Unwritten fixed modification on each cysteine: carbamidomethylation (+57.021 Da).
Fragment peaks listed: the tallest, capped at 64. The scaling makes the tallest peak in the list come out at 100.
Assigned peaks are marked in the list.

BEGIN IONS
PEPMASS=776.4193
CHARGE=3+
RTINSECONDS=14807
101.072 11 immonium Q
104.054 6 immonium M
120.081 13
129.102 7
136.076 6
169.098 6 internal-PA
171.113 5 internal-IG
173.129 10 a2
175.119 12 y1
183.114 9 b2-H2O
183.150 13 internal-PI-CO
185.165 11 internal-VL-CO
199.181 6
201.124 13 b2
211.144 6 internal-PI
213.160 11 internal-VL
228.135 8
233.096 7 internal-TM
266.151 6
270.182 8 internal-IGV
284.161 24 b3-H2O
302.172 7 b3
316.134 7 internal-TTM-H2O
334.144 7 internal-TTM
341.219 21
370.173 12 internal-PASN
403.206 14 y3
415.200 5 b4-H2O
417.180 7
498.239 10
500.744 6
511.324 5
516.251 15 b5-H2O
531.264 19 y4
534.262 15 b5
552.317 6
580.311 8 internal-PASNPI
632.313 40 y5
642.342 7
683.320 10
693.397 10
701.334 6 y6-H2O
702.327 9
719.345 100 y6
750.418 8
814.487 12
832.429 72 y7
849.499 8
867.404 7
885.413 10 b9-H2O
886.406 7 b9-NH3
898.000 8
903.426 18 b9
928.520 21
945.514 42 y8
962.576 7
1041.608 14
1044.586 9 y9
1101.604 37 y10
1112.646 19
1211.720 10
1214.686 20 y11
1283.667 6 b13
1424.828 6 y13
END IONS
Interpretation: VTTMTPASNPIIGVLLSTQNNR - near certain, 99%
Molecular formula: C99H171N29O33S
Matched intensity: 72%

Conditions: Derived from Homo sapiens. Conditions of this sample: material: cell line; strain: PEO1. Proteolysis: trypsin. Fragmentation technique: HCD.